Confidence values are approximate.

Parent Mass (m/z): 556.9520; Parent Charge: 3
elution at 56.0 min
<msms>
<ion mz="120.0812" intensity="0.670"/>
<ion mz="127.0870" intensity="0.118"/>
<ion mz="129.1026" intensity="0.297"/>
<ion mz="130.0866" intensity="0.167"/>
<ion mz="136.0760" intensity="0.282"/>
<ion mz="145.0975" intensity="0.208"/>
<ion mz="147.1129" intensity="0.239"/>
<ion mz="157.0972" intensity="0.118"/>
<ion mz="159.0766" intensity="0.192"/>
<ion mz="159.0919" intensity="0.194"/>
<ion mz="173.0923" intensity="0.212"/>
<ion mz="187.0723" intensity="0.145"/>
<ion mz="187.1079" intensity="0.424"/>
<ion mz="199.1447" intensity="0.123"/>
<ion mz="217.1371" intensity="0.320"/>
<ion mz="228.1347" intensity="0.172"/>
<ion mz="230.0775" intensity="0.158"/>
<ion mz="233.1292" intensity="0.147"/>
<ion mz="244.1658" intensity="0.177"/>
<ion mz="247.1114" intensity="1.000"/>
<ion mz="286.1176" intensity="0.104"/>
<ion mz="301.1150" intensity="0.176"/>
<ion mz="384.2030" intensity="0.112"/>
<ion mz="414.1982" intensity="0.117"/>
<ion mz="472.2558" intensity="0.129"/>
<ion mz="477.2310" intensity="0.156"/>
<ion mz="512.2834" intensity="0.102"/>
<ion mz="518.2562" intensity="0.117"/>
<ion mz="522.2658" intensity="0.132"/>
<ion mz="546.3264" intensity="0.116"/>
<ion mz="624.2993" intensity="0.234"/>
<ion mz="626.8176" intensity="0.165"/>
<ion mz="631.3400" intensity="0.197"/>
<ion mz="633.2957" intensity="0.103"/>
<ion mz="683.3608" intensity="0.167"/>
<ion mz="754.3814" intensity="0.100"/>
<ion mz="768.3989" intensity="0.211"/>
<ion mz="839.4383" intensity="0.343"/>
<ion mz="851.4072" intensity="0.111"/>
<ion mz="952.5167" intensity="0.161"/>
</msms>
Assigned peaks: {"839.4383": "y(7)", "129.1026": "y(1)-18", "147.1129": "y(1)", "173.0923": "b(2)", "768.3989": "y(6)", "145.0975": "a(2)", "631.3400": "y(5)", "301.1150": "internal NDA", "683.3608": "y(12)^2", "130.0866": "y(1)-17", "626.8176": "y(11)^2", "952.5167": "y(8)", "414.1982": "internal LNDA", "518.2562": "y(4)", "512.2834": "y(9)^2"}
Proposed sequence: ATMLNDAIAHLENQK (almost certain, 99%)
PTMs: none | Formula: C70H117N21O24S | Error: +2.4 ppm | Backbone bonds with an ion: 10 of 14 | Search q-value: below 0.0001 | Order not shown by the fragments: A1-T2, N5-D6, E12-Q14

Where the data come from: The enzyme used for digestion was trypsin. The spectra were recorded with HCD fragmentation.